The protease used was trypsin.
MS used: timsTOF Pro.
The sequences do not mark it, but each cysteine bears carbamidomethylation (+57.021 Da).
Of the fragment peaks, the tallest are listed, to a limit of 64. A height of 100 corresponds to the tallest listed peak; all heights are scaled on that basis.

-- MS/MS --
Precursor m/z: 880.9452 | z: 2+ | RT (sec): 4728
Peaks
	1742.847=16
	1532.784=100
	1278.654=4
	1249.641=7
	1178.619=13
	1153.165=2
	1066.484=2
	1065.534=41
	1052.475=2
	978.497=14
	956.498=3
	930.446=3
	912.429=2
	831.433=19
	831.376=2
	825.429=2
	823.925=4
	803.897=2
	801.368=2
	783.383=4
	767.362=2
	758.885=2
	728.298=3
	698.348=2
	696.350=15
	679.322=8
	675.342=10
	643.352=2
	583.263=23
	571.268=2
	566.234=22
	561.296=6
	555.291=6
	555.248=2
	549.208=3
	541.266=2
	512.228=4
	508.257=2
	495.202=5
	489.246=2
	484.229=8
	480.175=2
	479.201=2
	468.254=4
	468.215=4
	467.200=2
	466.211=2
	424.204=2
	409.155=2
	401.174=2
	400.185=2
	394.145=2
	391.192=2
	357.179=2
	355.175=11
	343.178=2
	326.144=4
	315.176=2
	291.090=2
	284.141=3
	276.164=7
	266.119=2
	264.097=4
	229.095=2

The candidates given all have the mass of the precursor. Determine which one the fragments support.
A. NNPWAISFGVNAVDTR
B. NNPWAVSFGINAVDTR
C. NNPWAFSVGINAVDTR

Answer: A
Number of matched b and y ions: 18 for A, 12 for B and 12 for C.

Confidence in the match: confident
What each peak is: y14 = 1532.78, y10 = 1065.53, b5 = 583.26, b5-NH3 = 566.23, y8 = 831.43, b6 = 696.35, y9 = 978.50, y11 = 1178.62, int PWA = 355.18, y6 = 675.34, a4 = 484.23, b6-NH3 = 679.32, y12 = 1249.64, y2 = 276.16, int PWAIS = 555.29, y5 = 561.30, b4-NH3 = 495.20, b3 = 326.14, y15++ = 823.93, b7 = 783.38, b4 = 512.23, int PW = 284.14, b8 = 930.45, b8-H2O = 912.43, y3 = 391.19, int NAVD = 400.19, b2 = 229.10